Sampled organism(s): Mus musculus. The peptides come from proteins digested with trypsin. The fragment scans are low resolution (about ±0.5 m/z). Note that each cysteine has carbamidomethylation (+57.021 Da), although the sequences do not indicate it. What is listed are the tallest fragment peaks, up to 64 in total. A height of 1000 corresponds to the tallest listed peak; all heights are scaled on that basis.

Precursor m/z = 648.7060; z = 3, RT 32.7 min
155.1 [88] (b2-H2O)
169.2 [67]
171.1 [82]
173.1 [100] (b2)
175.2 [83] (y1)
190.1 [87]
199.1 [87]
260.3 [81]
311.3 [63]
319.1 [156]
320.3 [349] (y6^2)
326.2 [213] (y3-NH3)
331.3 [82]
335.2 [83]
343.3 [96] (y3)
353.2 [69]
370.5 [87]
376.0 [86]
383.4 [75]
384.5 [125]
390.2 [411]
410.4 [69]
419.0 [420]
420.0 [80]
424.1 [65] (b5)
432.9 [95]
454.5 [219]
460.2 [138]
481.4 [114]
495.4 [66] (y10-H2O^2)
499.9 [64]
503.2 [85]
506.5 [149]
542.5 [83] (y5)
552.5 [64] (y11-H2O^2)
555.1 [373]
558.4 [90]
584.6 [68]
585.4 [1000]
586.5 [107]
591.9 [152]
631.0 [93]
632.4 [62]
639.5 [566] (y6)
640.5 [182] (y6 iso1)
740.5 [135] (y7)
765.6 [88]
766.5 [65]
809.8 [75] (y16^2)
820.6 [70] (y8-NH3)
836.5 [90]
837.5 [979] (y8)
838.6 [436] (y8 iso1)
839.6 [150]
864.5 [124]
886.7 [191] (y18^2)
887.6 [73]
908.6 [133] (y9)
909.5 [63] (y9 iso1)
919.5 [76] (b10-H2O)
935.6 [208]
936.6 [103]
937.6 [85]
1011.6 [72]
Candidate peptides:
1. TAPGPTKLGNVAPTPAKPAR	99%
Mods: none; Calculated monoisotopic mass: 1943.0952 Da; Precursor mass error: +0.5 ppm; Share of listed intensity explained: 40%; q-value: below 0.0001; Protein's organism: Mus musculus